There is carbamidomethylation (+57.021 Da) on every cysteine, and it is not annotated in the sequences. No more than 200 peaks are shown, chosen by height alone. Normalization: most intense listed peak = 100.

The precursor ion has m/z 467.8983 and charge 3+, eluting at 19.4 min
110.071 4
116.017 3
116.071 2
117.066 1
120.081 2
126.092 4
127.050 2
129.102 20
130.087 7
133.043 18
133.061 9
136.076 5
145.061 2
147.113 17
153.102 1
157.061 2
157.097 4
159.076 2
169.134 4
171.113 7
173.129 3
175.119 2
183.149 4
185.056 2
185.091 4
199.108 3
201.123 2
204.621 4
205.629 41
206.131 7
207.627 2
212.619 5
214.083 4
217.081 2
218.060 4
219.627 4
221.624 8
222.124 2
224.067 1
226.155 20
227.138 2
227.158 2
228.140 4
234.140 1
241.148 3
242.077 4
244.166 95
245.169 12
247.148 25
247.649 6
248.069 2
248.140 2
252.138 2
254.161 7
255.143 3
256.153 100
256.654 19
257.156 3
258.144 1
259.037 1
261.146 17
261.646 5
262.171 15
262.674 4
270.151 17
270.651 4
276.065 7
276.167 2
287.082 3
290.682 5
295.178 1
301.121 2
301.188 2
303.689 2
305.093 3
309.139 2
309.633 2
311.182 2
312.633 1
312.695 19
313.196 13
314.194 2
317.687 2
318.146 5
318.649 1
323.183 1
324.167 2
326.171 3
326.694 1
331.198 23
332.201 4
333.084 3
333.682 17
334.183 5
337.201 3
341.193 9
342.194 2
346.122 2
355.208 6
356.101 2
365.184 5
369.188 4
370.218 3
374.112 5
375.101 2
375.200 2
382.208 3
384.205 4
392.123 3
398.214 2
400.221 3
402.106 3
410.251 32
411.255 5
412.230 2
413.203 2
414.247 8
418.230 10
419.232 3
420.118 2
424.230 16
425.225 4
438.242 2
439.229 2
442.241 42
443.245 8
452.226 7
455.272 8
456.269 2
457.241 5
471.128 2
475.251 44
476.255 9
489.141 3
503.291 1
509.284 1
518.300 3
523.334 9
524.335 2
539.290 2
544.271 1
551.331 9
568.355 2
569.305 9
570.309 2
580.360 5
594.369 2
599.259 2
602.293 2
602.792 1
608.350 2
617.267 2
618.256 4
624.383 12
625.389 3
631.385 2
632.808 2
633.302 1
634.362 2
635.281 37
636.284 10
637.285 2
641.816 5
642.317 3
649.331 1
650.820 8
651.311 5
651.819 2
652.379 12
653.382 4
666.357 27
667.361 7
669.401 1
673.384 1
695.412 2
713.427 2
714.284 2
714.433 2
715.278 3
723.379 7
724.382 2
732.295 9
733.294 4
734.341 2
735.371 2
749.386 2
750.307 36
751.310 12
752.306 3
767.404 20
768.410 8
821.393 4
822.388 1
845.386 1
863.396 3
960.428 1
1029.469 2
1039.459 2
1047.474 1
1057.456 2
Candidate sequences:
1. TPRSPLDCGSSPK: very high
Modifications: only the fixed ones
Molecular formula: C57H96N18O21S
Theoretical neutral mass: 1400.6718 Da
Mass error: +0.9 ppm
Explained intensity: 57%
Backbone bonds with an ion: 12 of 12
Observed mass: 1400.673 Da
Labelled peaks: 117.066 -> GS-CO internal | 127.050 -> GS-H2O internal | 129.102 -> y(1)-H2O | 130.087 -> y(1)-NH3 | 133.043 -> C(cam) immonium | 145.061 -> GS internal | 147.113 -> y(1) | 157.097 -> y(3)-H2O²⁺ | 171.113 -> a(2) | 185.091 -> SP internal | 199.108 -> b(2) | 212.619 -> b(4)-H2O²⁺ | 218.060 -> CG internal | 221.624 -> b(4)²⁺ | 222.124 -> b(4)²⁺ M+1 | 226.155 -> y(2)-H2O | 227.138 -> y(2)-NH3 | 227.158 -> y(2)-H2O M+1 | 244.166 -> y(2) | 245.169 -> y(2) M+1 | 248.069 -> DC-CO internal | 254.161 -> PR internal | 261.146 -> b(5)-H2O²⁺ | 261.646 -> b(5)-H2O²⁺ M+1 | 270.151 -> b(5)²⁺ | 270.651 -> b(5)²⁺ M+1 | 276.065 -> DC internal | 287.082 -> CGS-H2O internal | 305.093 -> CGS internal | 309.139 -> y(6)-H2O²⁺ | 309.633 -> y(6)-NH3²⁺ | 317.687 -> b(6)-H2O²⁺ | 318.146 -> y(6)²⁺ | 318.649 -> y(6)²⁺ M+1 | 323.183 -> PRS-H2O internal | 326.171 -> PLD internal | 326.694 -> b(6)²⁺ | 331.198 -> y(3) | 332.201 -> y(3) M+1 | 333.084 -> DCG internal | 337.201 -> b(3)-H2O | 341.193 -> PRS internal | 342.194 -> PRS internal M+1 | 355.208 -> b(3) | 375.200 -> b(7)-H2O²⁺ | 384.205 -> b(7)²⁺ | 392.123 -> CGSS internal | 400.221 -> y(4)-H2O | 413.203 -> SPLD internal | 414.247 -> a(4) | 418.230 -> y(4) | 419.232 -> y(4) M+1 | 420.118 -> DCGS internal | 424.230 -> b(4)-H2O | 442.241 -> b(4) | 443.245 -> b(4) M+1 | 457.241 -> y(5)-H2O | 475.251 -> y(5) | 476.255 -> y(5) M+1 | 539.290 -> b(5) | 551.331 -> PRSPL internal | 602.293 -> y(11)²⁺ | 602.792 -> y(11)²⁺ M+1 | 617.267 -> y(6)-H2O | 618.256 -> y(6)-NH3 | 624.383 -> a(6) | 625.389 -> a(6) M+1 | 634.362 -> b(6)-H2O | 635.281 -> y(6) | 636.284 -> y(6) M+1 | 637.285 -> y(6) M+2 | 641.816 -> y(12)-H2O²⁺ | 642.317 -> y(12)-H2O²⁺ M+1 | 650.820 -> y(12)²⁺ | 652.379 -> b(6) | 653.382 -> b(6) M+1 | 666.357 -> PRSPLD internal | 667.361 -> PRSPLD internal M+1 | 732.295 -> y(7)-H2O | 733.294 -> y(7)-H2O M+1 | 750.307 -> y(7) | 751.310 -> y(7) M+1 | 767.404 -> b(7) | 768.410 -> b(7) M+1 | 845.386 -> y(8)-H2O | 863.396 -> y(8) | 1029.469 -> y(10)-H2O | 1047.474 -> y(10)

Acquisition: The fragments were produced by HCD. The sample consists of synthetic peptides.